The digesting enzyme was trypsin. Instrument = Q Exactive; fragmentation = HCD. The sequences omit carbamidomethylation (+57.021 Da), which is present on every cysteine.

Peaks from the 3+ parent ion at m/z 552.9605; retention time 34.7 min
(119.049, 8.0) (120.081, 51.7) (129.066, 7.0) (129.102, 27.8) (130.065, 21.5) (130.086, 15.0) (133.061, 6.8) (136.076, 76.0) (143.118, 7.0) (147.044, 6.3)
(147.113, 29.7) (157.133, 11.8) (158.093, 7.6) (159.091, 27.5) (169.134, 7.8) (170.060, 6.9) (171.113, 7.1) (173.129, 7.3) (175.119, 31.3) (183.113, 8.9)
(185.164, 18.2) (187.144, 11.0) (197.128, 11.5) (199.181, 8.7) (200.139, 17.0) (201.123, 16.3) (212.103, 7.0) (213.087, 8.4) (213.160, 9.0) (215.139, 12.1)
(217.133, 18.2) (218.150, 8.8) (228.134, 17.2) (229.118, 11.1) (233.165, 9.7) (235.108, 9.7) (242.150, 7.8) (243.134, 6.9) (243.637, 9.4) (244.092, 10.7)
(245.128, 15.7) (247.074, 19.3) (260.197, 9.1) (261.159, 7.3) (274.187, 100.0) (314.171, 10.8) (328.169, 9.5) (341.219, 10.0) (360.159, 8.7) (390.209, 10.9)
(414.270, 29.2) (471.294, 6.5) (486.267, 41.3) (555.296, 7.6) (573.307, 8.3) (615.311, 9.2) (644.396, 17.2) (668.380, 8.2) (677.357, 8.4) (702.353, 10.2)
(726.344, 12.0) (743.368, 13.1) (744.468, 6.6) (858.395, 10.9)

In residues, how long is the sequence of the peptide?
14 residues in total.

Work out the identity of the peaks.
y(1): 175.119
y(2): 274.187
y(4): 486.267
y(4)²⁺: 243.637
y(5): 615.311
y(6): 743.368
y(7): 858.395
b(2): 228.134
b(3): 341.219
b(5): 573.307
y(1)-NH3: 158.093
y(6)-NH3: 726.344
b(5)-H2O: 555.296
b(6)-H2O: 668.380
a(2): 200.139

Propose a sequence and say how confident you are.
1) QVIMTILDQEPDVR [0.99]

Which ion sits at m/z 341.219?
That's b(3) at m/z 341.219, in other words the first 3 residues (QVI), charge 1+.

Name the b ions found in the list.
b2, b3 and b5.

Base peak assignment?
That's y(2) at m/z 274.187, in other words the last 2 residues (VR), charge 1+.

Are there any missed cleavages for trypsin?
No site was missed.